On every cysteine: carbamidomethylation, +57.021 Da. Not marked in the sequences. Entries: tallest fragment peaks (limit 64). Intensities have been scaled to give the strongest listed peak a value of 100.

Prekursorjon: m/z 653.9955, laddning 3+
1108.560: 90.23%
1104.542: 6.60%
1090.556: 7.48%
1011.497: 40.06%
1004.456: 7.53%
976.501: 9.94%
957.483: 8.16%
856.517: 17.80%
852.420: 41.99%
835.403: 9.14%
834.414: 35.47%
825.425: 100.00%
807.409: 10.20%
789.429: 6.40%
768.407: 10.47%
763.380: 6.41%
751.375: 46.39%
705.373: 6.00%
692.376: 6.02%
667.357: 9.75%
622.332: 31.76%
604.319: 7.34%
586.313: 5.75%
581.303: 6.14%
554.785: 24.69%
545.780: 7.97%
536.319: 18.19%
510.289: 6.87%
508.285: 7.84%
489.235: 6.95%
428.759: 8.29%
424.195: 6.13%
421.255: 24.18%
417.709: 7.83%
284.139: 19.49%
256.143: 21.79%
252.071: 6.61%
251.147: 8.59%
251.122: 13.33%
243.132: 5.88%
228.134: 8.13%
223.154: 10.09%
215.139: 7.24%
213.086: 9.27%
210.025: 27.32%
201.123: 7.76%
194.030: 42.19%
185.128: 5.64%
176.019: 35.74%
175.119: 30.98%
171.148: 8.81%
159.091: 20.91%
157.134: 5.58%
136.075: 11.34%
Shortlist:
  HIGLSNETPWGTMTFLR | fair
  HLGLSNETPWGTMTFLR | speculative
Peak labels for the leading candidate:
159.091 → immonium W
175.119 → y1
201.123 → int LS
223.154 → a2
251.147 → b2
256.143 → int PW-28
284.139 → int PW
417.709 → b8-18^2+
421.255 → b4
508.285 → b5
536.319 → y4
545.780 → y9-18^2+
554.785 → y9^2+
604.319 → b6-18
622.332 → b6
667.357 → y5
751.375 → b7
768.407 → y6
807.409 → y7-18
825.425 → y7
834.414 → b8-18
835.403 → b8-17
852.420 → b8
1011.497 → y8
1090.556 → y9-18
1108.560 → y9

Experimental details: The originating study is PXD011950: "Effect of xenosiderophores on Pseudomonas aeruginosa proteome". The sample was obtained from Pseudomonas aeruginosa PAO1. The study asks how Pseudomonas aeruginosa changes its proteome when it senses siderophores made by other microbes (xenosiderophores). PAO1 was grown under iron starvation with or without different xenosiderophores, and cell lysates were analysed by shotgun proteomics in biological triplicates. Recorded for this sample: strain: PAO1; material: cell lysate; medium: iron-starvation medium. The peptides result from digestion with trypsin. Instrument used: Q Exactive.